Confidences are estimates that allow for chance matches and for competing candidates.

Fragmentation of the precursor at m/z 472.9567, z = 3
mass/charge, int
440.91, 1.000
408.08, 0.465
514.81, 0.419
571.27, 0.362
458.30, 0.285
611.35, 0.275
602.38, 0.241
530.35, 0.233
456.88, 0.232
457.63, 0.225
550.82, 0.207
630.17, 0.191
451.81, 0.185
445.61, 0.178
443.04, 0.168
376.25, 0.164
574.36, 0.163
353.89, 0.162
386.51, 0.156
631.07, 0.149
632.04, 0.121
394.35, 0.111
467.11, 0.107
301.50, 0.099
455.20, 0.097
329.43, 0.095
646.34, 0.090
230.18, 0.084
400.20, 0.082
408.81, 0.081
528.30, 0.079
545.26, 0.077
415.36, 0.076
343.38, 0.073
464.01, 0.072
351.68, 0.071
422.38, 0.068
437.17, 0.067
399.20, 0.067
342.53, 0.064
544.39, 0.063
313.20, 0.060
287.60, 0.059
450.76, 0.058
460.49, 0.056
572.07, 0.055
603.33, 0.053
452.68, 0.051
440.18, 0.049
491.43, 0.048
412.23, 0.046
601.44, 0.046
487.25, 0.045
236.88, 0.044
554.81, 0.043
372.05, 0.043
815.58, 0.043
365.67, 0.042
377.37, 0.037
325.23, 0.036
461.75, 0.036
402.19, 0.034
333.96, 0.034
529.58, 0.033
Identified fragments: 376.25 = y(1); 815.58 = y(5); 408.08 = y(5)++; 530.35 = y(7)++; 602.38 = b(4); 455.20 = b(3)-H2O; 467.11 = precursor-H2O+++; 377.37 = y(1) M+1; 603.33 = b(4) M+1
Putative peptide: (tmt)-GADELGLRK(tmt)
Conf.: 70%
Alternative assignments: (tmt)-ARSGLTPEK(tmt), 10%; none of these, 20%

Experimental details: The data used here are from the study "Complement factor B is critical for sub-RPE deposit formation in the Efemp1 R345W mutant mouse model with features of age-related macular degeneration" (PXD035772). The sample derives from Mus musculus. Cleaved with trypsin. Spectra were acquired by CID fragmentation; the instrument was Orbitrap Fusion Lumos. Fragments were measured at unit resolution, so match them within 0.5 m/z.